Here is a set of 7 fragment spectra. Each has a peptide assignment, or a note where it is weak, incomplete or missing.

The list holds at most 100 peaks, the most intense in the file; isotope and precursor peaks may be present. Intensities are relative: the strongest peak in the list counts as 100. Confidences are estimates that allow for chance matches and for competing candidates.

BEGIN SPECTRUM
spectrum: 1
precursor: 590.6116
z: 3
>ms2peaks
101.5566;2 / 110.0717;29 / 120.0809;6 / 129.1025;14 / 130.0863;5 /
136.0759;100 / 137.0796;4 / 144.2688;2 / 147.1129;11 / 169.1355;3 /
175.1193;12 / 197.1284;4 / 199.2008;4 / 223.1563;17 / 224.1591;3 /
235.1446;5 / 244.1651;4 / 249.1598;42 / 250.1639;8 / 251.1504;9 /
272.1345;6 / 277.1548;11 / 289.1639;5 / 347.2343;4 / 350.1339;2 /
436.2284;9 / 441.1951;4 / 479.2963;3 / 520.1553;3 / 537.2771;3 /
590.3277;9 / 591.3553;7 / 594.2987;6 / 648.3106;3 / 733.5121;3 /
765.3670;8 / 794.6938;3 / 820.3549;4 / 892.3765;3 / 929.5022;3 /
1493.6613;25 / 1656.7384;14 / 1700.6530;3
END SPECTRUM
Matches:
#1 IYVDRDNEGNGTFNR	very strong, 99%
Precursor mass error: +0.1 ppm | Measured neutral mass: 1768.813 Da | Order not shown by the fragments: V3-E8, G9-N10
Annotation: imm(F) at 120.08, imm(Y) at 136.08, imm(Y) M+1 at 137.08, y1 at 175.12, a2 at 249.16, a2 M+1 at 250.16, y2-NH3 at 272.13, b2 at 277.15, y2 at 289.16, y3 at 436.23, y4 at 537.28, y5 at 594.30, y7 at 765.37, y14-NH3 2+ at 820.35, y13 at 1493.66, y14 at 1656.74

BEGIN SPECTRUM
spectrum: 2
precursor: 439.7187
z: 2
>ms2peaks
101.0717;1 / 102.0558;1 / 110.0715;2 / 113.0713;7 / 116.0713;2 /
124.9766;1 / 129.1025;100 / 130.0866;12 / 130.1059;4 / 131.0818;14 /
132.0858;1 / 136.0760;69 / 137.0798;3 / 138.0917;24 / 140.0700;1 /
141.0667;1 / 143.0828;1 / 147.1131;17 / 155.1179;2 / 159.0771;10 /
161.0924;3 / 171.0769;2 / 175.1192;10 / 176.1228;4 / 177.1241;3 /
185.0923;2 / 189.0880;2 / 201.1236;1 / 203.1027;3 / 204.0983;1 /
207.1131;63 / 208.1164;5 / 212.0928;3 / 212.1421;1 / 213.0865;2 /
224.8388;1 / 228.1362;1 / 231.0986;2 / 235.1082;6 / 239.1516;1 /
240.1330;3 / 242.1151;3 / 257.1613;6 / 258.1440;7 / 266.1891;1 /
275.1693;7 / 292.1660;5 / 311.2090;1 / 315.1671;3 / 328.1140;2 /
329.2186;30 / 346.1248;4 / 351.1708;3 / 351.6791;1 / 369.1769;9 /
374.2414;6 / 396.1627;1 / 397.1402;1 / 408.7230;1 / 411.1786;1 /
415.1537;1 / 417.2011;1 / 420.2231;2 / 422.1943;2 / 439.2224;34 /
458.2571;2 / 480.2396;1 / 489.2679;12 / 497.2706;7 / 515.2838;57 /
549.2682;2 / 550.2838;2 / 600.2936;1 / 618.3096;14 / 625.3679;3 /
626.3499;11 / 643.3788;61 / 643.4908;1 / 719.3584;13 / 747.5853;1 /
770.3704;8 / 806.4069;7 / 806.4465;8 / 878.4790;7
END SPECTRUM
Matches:
#1 ASTEDVQK selected as M+1	very strong, 99%
Measured neutral mass: 877.423 Da (M+1 peak) | Order not shown by the fragments: A1-S2
Annotation: imm(Q) at 101.07, imm(E) at 102.06, y1-H2O at 129.10, y1-NH3 at 130.09, y1-H2O M+1 at 130.11, a2 at 131.08, a2 M+1 at 132.09, b2-H2O at 141.07, y1 at 147.11, b2 at 159.08, b3-H2O at 242.12, y2-H2O at 257.16, y2-NH3 at 258.14, y2 at 275.17, y3 at 374.24, y4 at 489.27, y5-H2O at 600.29, y5 at 618.31, y6 at 719.36

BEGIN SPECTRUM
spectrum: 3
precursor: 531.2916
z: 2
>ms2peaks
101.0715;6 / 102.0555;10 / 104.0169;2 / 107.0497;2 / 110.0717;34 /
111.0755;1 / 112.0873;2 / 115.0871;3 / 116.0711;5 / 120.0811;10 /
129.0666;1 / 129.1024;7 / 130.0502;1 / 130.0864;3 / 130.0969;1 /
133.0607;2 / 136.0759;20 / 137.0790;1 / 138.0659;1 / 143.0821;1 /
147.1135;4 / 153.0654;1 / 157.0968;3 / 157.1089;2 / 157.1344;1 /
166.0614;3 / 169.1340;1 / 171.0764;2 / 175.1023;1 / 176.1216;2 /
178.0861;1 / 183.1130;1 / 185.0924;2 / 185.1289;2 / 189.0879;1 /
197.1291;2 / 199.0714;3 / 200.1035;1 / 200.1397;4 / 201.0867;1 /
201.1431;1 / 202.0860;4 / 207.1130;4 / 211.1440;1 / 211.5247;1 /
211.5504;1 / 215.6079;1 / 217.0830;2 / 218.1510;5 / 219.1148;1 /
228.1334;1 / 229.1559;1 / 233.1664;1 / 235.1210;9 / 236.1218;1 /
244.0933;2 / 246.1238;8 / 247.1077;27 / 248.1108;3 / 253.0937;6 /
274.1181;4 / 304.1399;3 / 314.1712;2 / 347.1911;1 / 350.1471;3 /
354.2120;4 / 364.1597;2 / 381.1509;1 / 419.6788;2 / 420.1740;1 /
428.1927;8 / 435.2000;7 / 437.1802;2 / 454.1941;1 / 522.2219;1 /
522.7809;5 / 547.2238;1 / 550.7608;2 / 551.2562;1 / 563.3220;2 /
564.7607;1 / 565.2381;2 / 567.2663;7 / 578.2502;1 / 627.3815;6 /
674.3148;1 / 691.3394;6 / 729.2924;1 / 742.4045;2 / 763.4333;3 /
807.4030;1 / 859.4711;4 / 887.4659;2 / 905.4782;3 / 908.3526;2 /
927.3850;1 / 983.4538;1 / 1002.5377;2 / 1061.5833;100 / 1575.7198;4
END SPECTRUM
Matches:
#1 RYDE[Methyl]LPVR	weak, 40%
Measured neutral mass: 1060.569 Da
Annotation: imm(R-NH3) at 112.09, imm(Y) at 136.08, imm(Y) M+1 at 137.08, y1-H2O at 157.11, y3-NH3 at 354.21, b3 at 435.20, precursor-NH3 2+ at 522.78, b4 at 578.25, y5 at 627.38, b5-NH3 at 674.31, b5 at 691.34, y6 at 742.40, a7 at 859.47, b7 at 887.47, y7 at 905.48

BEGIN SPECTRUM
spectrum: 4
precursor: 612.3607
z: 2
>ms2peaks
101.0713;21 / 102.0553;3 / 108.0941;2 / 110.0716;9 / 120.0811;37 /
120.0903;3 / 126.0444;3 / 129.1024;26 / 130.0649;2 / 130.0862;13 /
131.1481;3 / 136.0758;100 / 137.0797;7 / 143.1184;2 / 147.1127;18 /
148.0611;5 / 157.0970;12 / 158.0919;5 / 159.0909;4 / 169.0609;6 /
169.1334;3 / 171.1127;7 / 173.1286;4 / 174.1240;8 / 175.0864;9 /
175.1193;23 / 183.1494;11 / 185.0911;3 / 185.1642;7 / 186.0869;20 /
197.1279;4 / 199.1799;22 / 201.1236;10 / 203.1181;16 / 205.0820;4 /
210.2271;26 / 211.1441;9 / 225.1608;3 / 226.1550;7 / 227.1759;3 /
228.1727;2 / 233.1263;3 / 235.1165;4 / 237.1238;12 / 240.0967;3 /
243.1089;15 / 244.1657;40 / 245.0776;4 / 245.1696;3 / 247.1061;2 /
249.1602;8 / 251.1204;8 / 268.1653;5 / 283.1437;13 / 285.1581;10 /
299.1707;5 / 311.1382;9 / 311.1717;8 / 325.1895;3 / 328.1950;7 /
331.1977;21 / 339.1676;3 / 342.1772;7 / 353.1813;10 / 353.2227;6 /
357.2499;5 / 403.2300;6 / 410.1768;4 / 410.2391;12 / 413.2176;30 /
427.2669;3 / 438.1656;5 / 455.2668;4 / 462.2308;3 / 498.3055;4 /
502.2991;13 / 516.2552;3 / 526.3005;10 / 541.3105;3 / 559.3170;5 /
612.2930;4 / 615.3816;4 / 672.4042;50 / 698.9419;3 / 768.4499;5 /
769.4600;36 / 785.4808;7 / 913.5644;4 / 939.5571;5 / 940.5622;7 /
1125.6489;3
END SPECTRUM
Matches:
#1 VGQGLPLW[Oxidation]LPK	moderate, 75%
Measured neutral mass: 1222.707 Da
Annotation: imm(Q) at 101.07, a2 at 129.10, y1-NH3 at 130.09, y1 at 147.11, b2 at 157.10, imm(W) at 159.09, y2-H2O at 226.16, int(GQG) at 243.11, y2 at 244.17, y2 M+1 at 245.17, int(GLP) at 268.17, b3 at 285.16, int(QGL) at 299.17, y5-NH3 2+ at 328.20, b4 at 342.18, y3 at 357.25, int(PLW[Oxidation]) at 413.22, int(LPLW[Oxidation]) at 526.30, y4-H2O at 541.31, y5 at 672.40, y6 at 769.46, y8 at 939.56

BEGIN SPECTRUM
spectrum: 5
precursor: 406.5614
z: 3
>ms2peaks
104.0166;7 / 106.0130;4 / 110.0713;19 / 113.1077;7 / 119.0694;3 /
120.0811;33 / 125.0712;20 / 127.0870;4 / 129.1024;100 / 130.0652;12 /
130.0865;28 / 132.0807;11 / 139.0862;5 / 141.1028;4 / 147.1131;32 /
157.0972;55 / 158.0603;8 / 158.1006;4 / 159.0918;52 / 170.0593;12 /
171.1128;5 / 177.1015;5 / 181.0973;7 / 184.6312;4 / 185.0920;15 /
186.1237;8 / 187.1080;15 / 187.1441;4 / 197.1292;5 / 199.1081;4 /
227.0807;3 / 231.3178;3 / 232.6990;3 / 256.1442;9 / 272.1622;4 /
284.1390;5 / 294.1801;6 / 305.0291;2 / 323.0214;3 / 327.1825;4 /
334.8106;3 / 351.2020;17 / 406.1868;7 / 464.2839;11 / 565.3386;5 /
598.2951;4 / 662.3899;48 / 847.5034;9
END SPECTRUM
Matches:
#1 SPWGKPTLGFK	very strong, 99%
Precursor mass error: +1.6 ppm | Measured neutral mass: 1216.662 Da | Order not shown by the fragments: S1-P2, G4-K5
Annotation: imm(F) at 120.08, y1-H2O at 129.10, y1-NH3 at 130.09, y1 at 147.11, a2 at 157.10, a2 M+1 at 158.10, imm(W) at 159.09, int(LG) at 171.11, int(PT-H2O) at 181.10, b2 at 185.09, int(GK) at 186.12, int(PT) at 199.11, int(PW-CO) at 256.14, int(TLG) at 272.16, int(PW) at 284.14, y2 at 294.18, y3 at 351.20, y4 at 464.28, y5 at 565.34, y6 at 662.39, y8 at 847.50

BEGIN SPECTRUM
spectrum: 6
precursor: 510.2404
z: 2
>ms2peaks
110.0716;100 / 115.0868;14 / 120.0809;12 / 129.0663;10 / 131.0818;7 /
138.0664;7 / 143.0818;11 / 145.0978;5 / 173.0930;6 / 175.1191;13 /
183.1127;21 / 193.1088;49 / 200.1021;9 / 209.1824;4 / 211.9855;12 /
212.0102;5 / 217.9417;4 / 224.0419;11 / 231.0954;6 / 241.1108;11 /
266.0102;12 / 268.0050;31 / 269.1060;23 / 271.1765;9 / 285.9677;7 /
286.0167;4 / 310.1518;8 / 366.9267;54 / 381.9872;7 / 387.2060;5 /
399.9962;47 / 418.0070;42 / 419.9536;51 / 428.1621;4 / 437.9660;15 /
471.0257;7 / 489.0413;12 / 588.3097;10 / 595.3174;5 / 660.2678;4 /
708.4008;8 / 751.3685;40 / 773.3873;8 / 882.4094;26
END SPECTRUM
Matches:
#1 HMYGVNE[Methyl]R	strong, 85%
Precursor mass error: +0.8 ppm | Measured neutral mass: 1018.466 Da | Order not shown by the fragments: G4-E7
Annotation: imm(H) at 110.07, y1 at 175.12, a2 at 241.11, b2 at 269.11, y5 at 588.31, y6 at 751.37, y7 at 882.41

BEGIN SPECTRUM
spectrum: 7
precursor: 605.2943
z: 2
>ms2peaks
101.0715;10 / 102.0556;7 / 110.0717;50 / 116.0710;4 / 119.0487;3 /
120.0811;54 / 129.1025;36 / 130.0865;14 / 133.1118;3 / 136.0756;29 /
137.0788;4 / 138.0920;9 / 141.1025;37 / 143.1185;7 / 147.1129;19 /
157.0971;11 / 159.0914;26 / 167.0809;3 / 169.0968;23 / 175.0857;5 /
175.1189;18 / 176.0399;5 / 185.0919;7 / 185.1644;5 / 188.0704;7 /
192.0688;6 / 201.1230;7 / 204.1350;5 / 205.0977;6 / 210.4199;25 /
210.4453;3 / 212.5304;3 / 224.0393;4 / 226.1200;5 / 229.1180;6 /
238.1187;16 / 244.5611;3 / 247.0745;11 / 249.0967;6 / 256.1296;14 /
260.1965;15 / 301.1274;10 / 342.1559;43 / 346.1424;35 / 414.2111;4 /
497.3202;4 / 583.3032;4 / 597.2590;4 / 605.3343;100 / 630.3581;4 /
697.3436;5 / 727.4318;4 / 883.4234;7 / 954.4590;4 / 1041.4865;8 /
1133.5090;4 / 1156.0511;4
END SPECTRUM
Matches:
#1 APSAWNLQHW	very strong, 99%
Precursor mass error: +1.1 ppm | Measured neutral mass: 1208.574 Da | Order not shown by the fragments: A1-P2, L7-Q8
Annotation: imm(Q) at 101.07, imm(H) at 110.07, a2 at 141.10, imm(W) at 159.09, b2 at 169.10, y1 at 205.10, b3-H2O at 238.12, b3 at 256.13, y2 at 342.16, int(WNL) at 414.21, y4 at 583.30, y5 at 697.34, y6 at 883.42, y7 at 954.46, y8 at 1041.49

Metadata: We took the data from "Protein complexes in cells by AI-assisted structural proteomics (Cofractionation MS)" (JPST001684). The sample is from Bacillus subtilis subsp. subtilis str. 168. Peptides were produced with trypsin as the protease. Spectra were acquired on Q Exactive.